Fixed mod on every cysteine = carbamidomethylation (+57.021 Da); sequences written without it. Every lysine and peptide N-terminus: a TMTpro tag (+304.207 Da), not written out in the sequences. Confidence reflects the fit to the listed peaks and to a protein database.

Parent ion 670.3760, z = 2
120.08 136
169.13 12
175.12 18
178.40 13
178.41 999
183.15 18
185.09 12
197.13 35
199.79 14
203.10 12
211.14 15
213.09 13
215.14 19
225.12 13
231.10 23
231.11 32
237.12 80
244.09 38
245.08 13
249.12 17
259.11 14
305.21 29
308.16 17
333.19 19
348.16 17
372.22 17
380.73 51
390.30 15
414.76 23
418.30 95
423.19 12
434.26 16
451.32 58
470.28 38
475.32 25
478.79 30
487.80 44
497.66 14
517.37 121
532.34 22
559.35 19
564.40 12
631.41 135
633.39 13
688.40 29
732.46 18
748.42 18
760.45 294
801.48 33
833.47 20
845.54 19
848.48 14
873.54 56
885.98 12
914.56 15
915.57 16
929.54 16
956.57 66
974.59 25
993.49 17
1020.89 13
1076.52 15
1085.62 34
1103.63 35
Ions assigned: 237.12 = y_2+ +FA, 418.30 = b_1+ +L, 517.37 = b_2+ +V, 631.41 = b_3+ +N, 760.45 = b_4+ +E, 873.54 = b_5+ +L, 974.59 = b_6+ +T, 1103.63 = b_7+ +E, 348.16 = y_3-H2O+, 956.57 = b_6-H2O+, 1085.62 = b_7-H2O+, 390.30 = a_1+, 732.46 = a_4+, 845.54 = a_5+, 120.08 = imm F, 305.21 = intact tag
Likeliest peptide: LVNELTEFA, probability 99%
Calculated monoisotopic mass: 1338.7356 Da
Precursor mass error: +1.4 ppm
Explained intensity: 37%
Bond coverage: 7 of 8
Source protein: Albumin (ALB, P02769)
Position in protein: 66-74
Residues the ladder does not order: F8-A9

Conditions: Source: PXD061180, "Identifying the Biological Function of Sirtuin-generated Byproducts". The sample was sourced from Homo sapiens. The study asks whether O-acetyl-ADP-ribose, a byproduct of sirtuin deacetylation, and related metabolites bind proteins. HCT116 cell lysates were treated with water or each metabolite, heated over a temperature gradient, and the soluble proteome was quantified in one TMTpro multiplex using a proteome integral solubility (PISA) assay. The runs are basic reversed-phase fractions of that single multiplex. Experimental condition: strain: HCT116; material: cell lysate; extract: soluble fraction after 48-58 °C heat gradient; multiplexed treatments: water control, O-acetyl-ADP-ribose, ADP-ribose, nicotinamide, NAD, AMP (1 mM each). For digestion, trypsin was used. The spectra come from Orbitrap Fusion Lumos, and fragmentation was by HCD.